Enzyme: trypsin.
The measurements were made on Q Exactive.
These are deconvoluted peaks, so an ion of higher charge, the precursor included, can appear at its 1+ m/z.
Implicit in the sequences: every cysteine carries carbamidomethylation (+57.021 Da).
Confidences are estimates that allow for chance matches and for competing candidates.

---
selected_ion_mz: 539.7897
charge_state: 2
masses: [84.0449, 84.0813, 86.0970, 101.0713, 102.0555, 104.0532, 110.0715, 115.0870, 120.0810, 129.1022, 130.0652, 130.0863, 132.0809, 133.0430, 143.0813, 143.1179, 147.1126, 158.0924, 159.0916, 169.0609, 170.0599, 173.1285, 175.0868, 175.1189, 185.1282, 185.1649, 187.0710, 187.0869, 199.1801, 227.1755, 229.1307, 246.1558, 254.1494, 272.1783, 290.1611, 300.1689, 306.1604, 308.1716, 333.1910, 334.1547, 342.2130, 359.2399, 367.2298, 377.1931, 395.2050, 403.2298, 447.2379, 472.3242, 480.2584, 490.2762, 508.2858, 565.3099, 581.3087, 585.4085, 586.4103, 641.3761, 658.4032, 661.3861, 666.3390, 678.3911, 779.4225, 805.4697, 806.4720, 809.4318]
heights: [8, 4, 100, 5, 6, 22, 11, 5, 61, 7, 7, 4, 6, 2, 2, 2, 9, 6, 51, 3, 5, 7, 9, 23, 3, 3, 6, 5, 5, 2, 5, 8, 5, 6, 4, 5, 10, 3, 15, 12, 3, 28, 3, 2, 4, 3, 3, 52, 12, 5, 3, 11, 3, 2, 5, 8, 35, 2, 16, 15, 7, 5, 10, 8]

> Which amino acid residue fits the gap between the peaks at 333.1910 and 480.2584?
The gap comes to 147.0674. The residue that fits is phenylalanine (F), residue mass 147.0684.

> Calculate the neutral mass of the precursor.
The calculation (m/z − 1.00728) × 2 returns 1077.565 Da.

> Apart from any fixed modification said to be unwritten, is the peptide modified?
No modification to report.

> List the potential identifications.
EGLLWFWK 99%

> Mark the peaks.
E-H2O immonium at 84.0449; K-NH3 immonium at 84.0813; L/I immonium at 86.0970; a1 at 102.0555; F immonium at 120.0810; y1-H2O at 129.1022; y1-NH3 at 130.0863; y1 at 147.1126; W immonium at 159.0916; b2-H2O at 169.0609; b2 at 187.0710; int(LL-CO) at 199.1801; int(LL) at 227.1755; int(LW) at 300.1689; int(WF-CO) at 306.1604; y2 at 333.1910; int(WF) at 334.1547; int(LWF) at 447.2379; y3 at 480.2584; b5-H2O at 581.3087; y4 at 666.3390; y5 at 779.4225